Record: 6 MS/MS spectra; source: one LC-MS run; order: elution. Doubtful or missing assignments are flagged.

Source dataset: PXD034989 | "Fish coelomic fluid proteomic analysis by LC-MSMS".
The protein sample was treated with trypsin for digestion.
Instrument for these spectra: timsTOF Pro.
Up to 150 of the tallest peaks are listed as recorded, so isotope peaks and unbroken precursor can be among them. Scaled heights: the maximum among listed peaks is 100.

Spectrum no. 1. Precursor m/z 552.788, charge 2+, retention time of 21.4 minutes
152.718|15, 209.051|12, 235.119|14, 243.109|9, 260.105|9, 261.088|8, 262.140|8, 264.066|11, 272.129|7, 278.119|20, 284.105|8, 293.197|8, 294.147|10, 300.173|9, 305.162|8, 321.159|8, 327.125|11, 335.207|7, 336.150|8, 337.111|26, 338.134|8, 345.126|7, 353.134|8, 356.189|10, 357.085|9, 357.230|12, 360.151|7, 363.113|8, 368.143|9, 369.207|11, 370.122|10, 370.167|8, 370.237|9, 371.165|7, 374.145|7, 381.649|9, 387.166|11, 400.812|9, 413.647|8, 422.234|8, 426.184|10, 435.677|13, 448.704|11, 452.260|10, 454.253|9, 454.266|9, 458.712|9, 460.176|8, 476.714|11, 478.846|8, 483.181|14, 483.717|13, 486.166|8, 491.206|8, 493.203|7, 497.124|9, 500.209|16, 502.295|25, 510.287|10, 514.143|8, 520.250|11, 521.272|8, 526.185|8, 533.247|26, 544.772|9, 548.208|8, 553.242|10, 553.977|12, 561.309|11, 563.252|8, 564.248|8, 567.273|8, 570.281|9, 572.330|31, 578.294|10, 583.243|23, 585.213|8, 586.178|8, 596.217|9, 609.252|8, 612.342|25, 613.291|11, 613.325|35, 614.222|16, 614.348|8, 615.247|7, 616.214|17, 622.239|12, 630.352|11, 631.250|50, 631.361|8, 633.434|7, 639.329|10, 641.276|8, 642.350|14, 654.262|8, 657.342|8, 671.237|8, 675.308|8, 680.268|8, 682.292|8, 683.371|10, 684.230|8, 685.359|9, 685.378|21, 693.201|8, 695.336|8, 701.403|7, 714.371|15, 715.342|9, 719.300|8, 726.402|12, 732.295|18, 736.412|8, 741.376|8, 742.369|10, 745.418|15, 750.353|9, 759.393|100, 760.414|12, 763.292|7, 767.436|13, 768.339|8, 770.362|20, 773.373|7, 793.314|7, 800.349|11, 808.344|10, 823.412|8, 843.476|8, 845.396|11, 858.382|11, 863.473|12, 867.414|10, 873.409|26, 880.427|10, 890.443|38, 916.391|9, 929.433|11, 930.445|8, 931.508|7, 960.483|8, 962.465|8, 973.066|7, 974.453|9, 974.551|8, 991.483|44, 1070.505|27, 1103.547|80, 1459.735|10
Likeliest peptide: ITMEQNQIK (0.98)
Ions assigned: NQI internal 356.19 | QNQ internal 371.17 | EQNQ internal 500.21 | y4 502.30 | y5-NH3 613.33 | y5 630.35 | y5 isotope 631.36 | y6-H2O 741.38 | y6-NH3 742.37 | y6 759.39 | y7-NH3 873.41 | y7 890.44 | y8-NH3 974.45 | y8 991.48

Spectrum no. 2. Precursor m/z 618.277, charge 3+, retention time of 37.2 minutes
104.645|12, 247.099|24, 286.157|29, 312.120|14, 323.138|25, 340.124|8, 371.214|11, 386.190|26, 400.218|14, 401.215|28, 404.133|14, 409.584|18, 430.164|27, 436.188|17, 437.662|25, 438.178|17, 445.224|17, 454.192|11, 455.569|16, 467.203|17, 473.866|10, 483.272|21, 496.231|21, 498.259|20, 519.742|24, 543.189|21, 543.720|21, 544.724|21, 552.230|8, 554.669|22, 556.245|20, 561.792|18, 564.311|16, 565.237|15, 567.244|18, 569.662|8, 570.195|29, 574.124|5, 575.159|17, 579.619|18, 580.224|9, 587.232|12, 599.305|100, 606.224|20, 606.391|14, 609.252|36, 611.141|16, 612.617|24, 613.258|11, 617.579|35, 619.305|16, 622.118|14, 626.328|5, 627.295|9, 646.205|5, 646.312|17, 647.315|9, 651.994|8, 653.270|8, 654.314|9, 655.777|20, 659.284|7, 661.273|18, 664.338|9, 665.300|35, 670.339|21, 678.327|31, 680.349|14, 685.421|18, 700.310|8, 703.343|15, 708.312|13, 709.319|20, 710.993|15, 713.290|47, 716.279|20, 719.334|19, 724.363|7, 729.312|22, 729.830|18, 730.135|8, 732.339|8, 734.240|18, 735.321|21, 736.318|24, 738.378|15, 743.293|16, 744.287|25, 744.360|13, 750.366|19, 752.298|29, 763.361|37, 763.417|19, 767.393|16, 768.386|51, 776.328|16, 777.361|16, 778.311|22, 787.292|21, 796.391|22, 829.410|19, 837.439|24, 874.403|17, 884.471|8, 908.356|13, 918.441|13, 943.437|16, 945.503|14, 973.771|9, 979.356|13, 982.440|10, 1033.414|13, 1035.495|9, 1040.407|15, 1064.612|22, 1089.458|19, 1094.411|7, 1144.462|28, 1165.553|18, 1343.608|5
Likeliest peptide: GAGHPC[+57.0215]YLDDPATWHR (0.60); alternatively something else (0.40)
Ions assigned: y3 498.26 | b10++ 543.72 | b6 580.22 | y4 599.31 | y5 670.34 | y11-H2O++ 708.31 | b7 743.29 | y6-NH3 750.37 | y6 767.39

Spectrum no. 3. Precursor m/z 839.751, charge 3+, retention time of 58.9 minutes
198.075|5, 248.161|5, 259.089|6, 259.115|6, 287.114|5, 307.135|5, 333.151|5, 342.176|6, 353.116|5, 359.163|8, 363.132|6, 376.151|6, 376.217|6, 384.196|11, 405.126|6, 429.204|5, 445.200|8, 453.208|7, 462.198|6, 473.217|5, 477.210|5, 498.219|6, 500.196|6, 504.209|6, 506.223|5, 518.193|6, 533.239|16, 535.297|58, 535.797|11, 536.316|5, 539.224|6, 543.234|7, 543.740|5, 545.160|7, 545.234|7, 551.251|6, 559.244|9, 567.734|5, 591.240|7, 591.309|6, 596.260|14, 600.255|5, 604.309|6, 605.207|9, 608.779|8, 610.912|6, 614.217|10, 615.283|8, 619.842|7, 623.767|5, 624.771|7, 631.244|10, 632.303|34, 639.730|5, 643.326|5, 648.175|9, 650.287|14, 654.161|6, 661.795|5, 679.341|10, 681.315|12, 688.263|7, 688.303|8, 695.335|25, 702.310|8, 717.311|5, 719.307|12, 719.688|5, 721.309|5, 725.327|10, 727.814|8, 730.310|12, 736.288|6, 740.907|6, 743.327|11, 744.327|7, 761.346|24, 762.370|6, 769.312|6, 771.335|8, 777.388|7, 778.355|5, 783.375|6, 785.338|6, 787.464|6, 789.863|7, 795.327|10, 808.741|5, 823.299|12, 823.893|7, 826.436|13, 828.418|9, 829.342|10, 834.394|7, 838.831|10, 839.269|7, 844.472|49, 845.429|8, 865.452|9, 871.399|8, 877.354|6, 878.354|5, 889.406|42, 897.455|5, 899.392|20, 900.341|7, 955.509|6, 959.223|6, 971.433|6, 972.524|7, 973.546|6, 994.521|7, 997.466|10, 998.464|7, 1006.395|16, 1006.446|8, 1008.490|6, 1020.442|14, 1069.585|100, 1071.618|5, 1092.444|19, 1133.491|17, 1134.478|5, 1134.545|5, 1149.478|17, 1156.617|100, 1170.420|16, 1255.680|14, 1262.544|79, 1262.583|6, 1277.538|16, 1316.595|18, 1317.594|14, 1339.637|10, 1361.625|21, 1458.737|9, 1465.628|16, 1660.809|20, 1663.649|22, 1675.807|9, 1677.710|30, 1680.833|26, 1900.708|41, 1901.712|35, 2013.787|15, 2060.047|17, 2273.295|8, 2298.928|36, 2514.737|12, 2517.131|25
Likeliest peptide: AVSQM[+15.9949]VEQMNQVSPQGTEVTLPK (0.99)
Ions assigned: NQV internal 342.18 | SQM[+15.9949] internal 363.13 | M[+15.9949]VE internal 376.15 | NQVS internal 429.20 | VSQM[+15.9949] internal 462.20 | MNQV internal 473.22 | QM[+15.9949]VE internal 504.21 | b5 533.24 | y10++ 535.30 | y10++ isotope 535.80 | a6 604.31 | b6-NH3 615.28 | y12-NH3++ 619.84 | b6 632.30 | b7-H2O 743.33 | b7-H2O isotope 744.33 | b7 761.35 | y7 787.46 | y8 844.47 | b8-H2O 871.40 | b8 889.41 | y9-NH3 955.51 | y9 972.52 | b9 1020.44 | y10 1069.59 | b10 1134.48 | y11 1156.62 | y12 1255.68 | b11 1262.54 | b12 1361.63

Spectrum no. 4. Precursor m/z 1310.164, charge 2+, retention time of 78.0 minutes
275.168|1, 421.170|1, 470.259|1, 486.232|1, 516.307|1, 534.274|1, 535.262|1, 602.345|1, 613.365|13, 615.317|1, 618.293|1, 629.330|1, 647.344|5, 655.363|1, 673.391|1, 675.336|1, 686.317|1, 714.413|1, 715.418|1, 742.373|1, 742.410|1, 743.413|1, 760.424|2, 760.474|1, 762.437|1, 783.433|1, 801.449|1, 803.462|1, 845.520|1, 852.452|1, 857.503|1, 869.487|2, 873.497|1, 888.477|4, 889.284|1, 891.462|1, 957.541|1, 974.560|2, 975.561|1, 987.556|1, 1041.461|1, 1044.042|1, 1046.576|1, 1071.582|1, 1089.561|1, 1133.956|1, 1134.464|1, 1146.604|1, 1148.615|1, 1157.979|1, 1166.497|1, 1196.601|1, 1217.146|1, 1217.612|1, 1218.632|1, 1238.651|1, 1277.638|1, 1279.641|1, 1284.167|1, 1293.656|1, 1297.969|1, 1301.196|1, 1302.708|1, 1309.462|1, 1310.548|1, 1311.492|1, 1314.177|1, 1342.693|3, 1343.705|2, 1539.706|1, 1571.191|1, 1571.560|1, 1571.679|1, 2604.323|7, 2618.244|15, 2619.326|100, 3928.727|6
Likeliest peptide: SVSM[+15.9949]IILLTDGMPNSGVSSTPQIQK (0.90)
Ions assigned: y2 275.17 | b4 421.17 | b5-CH4SO 470.26 | y4 516.31 | y5 613.37 | b6-H2O 629.33 | b6 647.34 | y6 714.41 | b7-H2O 742.41 | b7 760.42 | y7-H2O 783.43 | y7 801.45 | b8 873.50 | y8 888.48 | b9 974.56 | b9 isotope 975.56 | y9 987.56 | b10-H2O 1071.58 | b10 1089.56 | b11 1146.60 | b12 1277.64 | y13 1342.69 | y13 isotope 1343.71 | precursor 2619.33

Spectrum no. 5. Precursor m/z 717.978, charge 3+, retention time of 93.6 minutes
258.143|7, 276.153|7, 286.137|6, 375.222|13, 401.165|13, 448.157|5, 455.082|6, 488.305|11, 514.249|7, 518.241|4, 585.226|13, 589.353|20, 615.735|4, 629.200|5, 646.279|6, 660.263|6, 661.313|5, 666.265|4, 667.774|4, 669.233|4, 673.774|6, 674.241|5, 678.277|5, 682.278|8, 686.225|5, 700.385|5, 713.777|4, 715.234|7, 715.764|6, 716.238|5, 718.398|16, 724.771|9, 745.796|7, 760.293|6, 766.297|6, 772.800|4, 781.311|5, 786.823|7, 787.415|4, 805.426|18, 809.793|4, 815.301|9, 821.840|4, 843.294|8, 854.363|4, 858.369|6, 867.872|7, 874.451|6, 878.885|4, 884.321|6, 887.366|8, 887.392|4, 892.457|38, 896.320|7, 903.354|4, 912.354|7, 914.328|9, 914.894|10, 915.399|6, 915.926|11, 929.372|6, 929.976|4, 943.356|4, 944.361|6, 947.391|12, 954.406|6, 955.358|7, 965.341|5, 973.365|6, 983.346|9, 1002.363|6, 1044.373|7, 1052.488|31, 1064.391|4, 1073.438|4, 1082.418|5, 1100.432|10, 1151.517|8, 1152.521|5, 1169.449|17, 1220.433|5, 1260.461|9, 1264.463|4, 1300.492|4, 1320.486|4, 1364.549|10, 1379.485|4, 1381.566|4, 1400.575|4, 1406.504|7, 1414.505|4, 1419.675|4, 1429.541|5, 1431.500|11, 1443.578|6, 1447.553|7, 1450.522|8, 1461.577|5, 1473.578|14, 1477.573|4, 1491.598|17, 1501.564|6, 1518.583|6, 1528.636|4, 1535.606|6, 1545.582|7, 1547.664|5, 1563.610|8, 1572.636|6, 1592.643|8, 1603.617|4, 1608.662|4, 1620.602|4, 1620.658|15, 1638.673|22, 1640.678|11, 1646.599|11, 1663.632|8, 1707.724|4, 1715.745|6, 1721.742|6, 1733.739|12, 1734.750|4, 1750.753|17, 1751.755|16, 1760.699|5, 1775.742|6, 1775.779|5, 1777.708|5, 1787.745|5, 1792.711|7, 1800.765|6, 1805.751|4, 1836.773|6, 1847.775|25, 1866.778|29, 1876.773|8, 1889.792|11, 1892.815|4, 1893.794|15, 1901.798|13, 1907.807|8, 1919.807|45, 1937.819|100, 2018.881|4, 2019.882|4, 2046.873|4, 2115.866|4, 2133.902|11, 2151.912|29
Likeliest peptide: no confident match

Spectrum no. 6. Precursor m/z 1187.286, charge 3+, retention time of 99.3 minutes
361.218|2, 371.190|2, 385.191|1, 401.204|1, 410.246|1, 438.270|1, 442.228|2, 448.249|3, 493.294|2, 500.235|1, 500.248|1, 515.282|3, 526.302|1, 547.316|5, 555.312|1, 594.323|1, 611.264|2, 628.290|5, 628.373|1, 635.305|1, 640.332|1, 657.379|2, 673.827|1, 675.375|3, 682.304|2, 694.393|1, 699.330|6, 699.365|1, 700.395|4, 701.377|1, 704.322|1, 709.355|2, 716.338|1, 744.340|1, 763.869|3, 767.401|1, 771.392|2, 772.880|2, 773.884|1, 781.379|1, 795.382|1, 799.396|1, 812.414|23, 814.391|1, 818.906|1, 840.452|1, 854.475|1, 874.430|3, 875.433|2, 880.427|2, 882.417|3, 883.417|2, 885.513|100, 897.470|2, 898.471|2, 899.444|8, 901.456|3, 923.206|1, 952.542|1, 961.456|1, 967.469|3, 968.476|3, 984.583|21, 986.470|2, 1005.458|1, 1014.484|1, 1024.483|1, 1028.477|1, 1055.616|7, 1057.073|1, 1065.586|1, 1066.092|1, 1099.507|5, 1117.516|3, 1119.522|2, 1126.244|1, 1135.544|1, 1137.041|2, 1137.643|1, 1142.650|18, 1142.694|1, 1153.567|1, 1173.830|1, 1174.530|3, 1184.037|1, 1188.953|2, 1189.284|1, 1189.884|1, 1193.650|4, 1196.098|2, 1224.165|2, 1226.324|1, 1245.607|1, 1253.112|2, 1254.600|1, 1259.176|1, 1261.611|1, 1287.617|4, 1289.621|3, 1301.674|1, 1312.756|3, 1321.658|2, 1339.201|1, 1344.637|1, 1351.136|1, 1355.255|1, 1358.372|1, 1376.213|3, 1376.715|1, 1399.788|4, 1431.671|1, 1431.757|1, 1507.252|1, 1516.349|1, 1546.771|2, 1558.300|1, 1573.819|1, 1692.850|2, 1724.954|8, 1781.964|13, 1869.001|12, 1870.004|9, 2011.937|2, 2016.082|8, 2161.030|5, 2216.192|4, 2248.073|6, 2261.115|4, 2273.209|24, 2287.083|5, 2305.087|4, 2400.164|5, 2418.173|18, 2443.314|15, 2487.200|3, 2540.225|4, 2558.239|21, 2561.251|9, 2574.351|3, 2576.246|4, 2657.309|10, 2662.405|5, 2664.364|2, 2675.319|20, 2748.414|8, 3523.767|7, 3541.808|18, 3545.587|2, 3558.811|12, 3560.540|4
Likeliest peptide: QELQEALSSMGLGSLFSGPDLSGISAVPLQVSSVR (0.99)
Ions assigned: y3 361.22 | b3 371.19 | EALS internal 401.20 | VPLQ internal 438.27 | LQEA internal 442.23 | y4 448.25 | ELQE internal 500.24 | y5 547.32 | b5-NH3 611.26 | b5 628.29 | y12++ 628.37 | y6 675.38 | b6-NH3 682.30 | b6 699.33 | y14++ 700.40 | b7-NH3 795.38 | b7 812.41 | b8-NH3 882.42 | b8-NH3 isotope 883.42 | y8 885.51 | b8 899.44 | y9 984.58 | b9 986.47 | y10 1055.62 | b10-H2O 1099.51 | b10 1117.52 | y11 1142.65 | b11 1174.53 | y24++ 1193.65 | b12 1287.62 | y13 1312.76 | b13 1344.64 | y14 1399.79 | b14 1431.67 | y17 1724.95 | y18 1781.96 | y19 1869.00 | y19 isotope 1870.00 | y20 2016.08 | b21 2161.03 | y22 2216.19 | b22 2248.07 | y23 2273.21 | b23-H2O 2287.08 | b23 2305.09 | b24-H2O 2400.16 | b24 2418.17 | y25 2443.31 | b25-H2O 2487.20 | b26-H2O 2558.24 | y26 2574.35 | b26 2576.25 | b27-H2O 2657.31 | b27 2675.32 | y28 2748.41